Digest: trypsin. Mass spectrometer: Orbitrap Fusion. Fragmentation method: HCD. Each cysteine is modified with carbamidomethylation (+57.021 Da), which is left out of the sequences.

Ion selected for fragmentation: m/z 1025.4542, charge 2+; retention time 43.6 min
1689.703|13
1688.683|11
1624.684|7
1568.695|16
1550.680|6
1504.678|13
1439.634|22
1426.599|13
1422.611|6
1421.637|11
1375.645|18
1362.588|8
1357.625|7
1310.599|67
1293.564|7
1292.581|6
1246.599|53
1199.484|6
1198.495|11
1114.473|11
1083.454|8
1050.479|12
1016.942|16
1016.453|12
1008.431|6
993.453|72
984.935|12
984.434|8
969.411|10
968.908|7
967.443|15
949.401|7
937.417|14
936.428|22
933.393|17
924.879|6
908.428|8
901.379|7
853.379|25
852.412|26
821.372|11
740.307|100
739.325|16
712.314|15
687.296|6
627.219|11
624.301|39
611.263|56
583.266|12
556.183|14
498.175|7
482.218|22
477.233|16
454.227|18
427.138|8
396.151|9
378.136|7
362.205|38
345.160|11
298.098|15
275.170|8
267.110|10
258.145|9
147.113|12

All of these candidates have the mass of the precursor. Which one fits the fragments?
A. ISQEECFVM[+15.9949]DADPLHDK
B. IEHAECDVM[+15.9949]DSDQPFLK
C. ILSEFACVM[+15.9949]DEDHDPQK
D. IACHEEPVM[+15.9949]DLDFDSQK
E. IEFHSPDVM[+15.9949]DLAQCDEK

Answer: D
Compare the matched b and y ions: 3 for A, 4 for B, 7 for C, 24 for D and 2 for E.

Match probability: 0.99
Peak assignments:
147.113	y1
258.145	y2-NH3
267.110	internal-HE
275.170	y2
298.098	internal-CH
345.160	b3
362.205	y3
396.151	internal-HEE
427.138	internal-CHE
454.227	a4
477.233	y4
482.218	b4
498.175	internal-ACHE
556.183	internal-CHEE
583.266	a5
611.263	b5
624.301	y5
712.314	a6
739.325	y6
740.307	b6
821.372	y14-CH4SO^2
852.412	y7
853.379	y14^2
908.428	a8
924.879	y15-NH3^2
933.393	y15^2
936.428	b8
967.443	y8
968.908	y16^2
969.411	y16^2 isotope
993.453	prec-CH4SO^2
1016.453	prec-H2O^2
1016.942	prec-NH3^2
1050.479	y9-CH4SO
1083.454	b9
1114.473	y9
1198.495	b10
1246.599	y11-CH4SO
1292.581	y11-H2O
1293.564	b11-H2O
1310.599	y11
1375.645	y12-CH4SO
1421.637	y12-H2O
1422.611	y12-NH3
1426.599	b12
1439.634	y12
1504.678	y13-CH4SO
1550.680	y13-H2O
1568.695	y13
1688.683	b14